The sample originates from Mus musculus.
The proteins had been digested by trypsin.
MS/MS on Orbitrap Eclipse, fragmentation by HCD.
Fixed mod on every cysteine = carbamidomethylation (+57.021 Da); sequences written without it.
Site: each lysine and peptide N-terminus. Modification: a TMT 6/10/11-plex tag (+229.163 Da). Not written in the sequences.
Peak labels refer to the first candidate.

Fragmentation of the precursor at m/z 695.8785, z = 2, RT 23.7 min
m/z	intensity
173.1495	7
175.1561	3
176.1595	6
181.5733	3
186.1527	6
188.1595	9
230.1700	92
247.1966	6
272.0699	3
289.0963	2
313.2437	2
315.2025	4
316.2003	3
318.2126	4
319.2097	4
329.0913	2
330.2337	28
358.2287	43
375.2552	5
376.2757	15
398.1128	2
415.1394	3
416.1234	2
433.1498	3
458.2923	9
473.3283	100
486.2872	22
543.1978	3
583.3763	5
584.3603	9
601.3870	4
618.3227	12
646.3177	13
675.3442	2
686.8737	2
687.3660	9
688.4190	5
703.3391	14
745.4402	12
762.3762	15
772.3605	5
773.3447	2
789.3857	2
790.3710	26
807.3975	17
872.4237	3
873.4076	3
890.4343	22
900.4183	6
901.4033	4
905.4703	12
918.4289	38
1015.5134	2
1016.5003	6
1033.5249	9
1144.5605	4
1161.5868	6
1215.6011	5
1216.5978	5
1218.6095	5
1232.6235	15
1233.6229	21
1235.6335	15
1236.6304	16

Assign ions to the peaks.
[(376.2757, "y1 +K"), (473.3283, "y2 +P"), (601.3870, "y3 +Q"), (688.4190, "y4 +S"), (745.4402, "y5 +G"), (905.4703, "y6 +C"), (1033.5249, "y7 +Q"), (358.2287, "b1 +Q"), (486.2872, "b2 +Q"), (646.3177, "b3 +C"), (703.3391, "b4 +G"), (790.3710, "b5 +S"), (918.4289, "b6 +Q"), (583.3763, "y3-H2O"), (584.3603, "y3-NH3"), (1015.5134, "y7-H2O"), (1016.5003, "y7-NH3"), (772.3605, "b5-H2O"), (773.3447, "b5-NH3"), (900.4183, "b6-H2O"), (901.4033, "b6-NH3"), (330.2337, "a1"), (458.2923, "a2"), (618.3227, "a3"), (675.3442, "a4"), (762.3762, "a5"), (890.4343, "a6"), (686.8737, "p-H2O^2"), (687.3660, "p-NH3^2"), (289.0963, "int(QC)"), (433.1498, "int(QCGS)"), (230.1700, "intact tag")]

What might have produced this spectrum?
QQCGSQPK
Reliability: 0.99

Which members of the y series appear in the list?
y1, y2, y3, y4, y5, y6 and y7.